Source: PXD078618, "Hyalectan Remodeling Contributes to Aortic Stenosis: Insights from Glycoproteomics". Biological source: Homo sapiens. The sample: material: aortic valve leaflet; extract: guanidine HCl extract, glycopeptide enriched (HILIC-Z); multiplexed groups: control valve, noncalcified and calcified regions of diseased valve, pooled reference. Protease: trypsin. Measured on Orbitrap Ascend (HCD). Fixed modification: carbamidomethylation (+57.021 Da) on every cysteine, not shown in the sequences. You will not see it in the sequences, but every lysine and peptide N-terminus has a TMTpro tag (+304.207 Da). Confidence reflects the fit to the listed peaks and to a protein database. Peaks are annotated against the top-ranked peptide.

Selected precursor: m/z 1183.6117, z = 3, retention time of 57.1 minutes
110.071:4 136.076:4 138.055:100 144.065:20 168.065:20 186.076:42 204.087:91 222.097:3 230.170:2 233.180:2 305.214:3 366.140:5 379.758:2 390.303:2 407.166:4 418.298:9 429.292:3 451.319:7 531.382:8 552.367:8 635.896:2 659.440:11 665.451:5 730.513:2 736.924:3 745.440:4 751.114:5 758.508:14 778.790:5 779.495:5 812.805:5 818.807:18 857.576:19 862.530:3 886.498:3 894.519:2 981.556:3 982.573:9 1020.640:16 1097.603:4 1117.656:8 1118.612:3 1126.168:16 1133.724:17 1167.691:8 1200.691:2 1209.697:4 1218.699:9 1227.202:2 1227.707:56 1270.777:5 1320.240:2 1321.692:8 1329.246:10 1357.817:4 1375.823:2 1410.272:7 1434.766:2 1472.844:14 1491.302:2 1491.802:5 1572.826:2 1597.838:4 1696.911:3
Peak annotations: nothing assigned
Candidate: no peptide assigned
Neutral mass: 3547.813 Da